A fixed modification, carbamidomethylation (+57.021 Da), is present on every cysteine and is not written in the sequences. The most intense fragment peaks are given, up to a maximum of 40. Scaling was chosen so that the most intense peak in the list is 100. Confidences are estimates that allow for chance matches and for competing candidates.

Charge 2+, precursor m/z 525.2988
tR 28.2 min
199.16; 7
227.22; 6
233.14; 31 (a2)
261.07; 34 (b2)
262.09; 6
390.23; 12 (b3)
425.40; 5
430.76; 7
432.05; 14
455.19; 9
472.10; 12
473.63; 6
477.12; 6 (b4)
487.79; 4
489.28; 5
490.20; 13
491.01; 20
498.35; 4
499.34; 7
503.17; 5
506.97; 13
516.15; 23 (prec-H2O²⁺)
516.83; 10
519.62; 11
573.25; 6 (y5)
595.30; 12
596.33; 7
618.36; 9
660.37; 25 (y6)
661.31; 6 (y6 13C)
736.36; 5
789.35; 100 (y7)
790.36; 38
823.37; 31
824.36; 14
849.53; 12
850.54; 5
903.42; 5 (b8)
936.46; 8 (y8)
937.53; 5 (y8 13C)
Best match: IFESAEIIK
Assignment confidence: 0.99
Modifications: none | Monoisotopic mass: 1048.5805 Da | Precursor mass error: +2.5 ppm | Bond coverage: 5 of 8 | From protein: Glycerate kinase (B2M23_19700, A0AAC9QXK1) | Protein's organism: Eubacterium limosum | Measured neutral mass: 1048.583 Da | Residues whose order the peaks leave open: A5-I8

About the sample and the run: The sample derives from Eubacterium limosum. Conditions of this sample: strain: ATCC 8486; genome: CP019962.1; material: cells; treatment: gamma-butyrobetaine as growth substrate; dose: 50 mM; medium: defined anaerobic low salt medium. The protease used was trypsin. Acquisition instrument: Orbitrap Fusion. Low-resolution MS/MS; allow 0.5 m/z on fragment masses.